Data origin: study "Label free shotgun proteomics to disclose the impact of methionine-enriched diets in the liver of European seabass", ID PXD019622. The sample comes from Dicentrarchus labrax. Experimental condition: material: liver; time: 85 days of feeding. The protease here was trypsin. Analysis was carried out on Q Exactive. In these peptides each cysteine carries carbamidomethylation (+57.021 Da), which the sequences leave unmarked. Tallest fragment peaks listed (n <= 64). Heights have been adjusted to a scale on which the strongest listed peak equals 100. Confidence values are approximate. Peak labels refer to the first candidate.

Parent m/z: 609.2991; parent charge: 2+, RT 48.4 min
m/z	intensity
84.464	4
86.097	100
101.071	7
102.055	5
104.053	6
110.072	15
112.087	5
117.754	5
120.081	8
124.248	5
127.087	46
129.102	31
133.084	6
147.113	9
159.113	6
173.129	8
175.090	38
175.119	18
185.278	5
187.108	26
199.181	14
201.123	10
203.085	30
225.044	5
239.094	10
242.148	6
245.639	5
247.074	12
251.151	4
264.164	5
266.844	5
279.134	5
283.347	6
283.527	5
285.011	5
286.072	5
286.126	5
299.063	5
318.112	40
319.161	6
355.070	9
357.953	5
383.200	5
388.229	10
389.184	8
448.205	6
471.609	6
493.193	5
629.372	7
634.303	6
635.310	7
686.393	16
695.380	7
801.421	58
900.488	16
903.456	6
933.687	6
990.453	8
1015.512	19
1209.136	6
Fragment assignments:
175.119	y1 +R
388.229	y4 +AAA
629.372	y6 +LQ
686.393	y7 +G
801.421	y8 +N(+0.98)
900.488	y9 +V
1015.512	y10 +D
203.085	b2 +AM
318.112	b3 +D
175.090	a2
242.148	internal LQ
247.074	internal MD
86.097	Imm-L/I
101.071	Imm-Q
104.053	Imm-M
112.087	Imm-R-NH3
Proposed peptide: AMDVN(+0.98)GLQAAAR
Confidence in the match: very high
Close rivals: none close
Chemical formula: C49H84N16O18S | Calculated monoisotopic mass: 1216.5870 Da | Matched intensity: 51% | Bonds covered: 7 of 11 | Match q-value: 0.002 | Protein: Vacuolar proton pump subunit B (atp6v1ba, A0A8C4F1U3) | Taxon: Dicentrarchus labrax | Observed mass: 1216.584 Da | Order not fixed by the main ion series: A1-M2, L7-Q8